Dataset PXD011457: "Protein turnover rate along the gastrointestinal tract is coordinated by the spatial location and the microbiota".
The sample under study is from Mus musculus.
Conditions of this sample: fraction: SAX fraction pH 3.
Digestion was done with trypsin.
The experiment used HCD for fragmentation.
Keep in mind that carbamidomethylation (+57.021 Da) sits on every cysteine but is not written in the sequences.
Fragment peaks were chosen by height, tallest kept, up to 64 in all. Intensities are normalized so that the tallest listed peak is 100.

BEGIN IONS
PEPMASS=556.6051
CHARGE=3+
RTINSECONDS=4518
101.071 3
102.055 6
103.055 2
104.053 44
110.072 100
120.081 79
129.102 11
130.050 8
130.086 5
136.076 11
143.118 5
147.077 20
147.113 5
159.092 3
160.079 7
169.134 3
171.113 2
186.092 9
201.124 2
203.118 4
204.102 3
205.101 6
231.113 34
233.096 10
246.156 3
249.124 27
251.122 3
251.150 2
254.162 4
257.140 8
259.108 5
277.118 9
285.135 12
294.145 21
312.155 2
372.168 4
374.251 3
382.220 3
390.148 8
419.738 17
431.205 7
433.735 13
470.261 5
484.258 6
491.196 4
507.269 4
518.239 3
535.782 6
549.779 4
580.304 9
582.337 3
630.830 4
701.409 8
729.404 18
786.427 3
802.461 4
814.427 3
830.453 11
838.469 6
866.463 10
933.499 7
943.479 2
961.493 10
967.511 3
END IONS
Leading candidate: EFMTPRQLSFHFQ (prob. 99%)
PTMs: none
Precursor error: +0.5 ppm
Matched intensity: 64%
Measured neutral mass: 1666.793 Da
What each peak is:
101.071  imm. Q
102.055  a1
104.053  imm. M
110.072  imm. H
120.081  imm. F
130.050  y1-17
147.077  y1
201.124  internal-LS
205.101  internal-MT-28
233.096  internal-MT
249.124  a2
254.162  internal-PR
257.140  internal-FH-28
259.108  b2-18
277.118  b2
285.135  internal-FH
294.145  y2
372.168  internal-SFH
382.220  internal-PRQ
390.148  b3-18
431.205  y3
491.196  b4-18
580.304  y9(2+)
582.337  internal-PRQLS
630.830  y10(2+)
729.404  internal-PRQLSF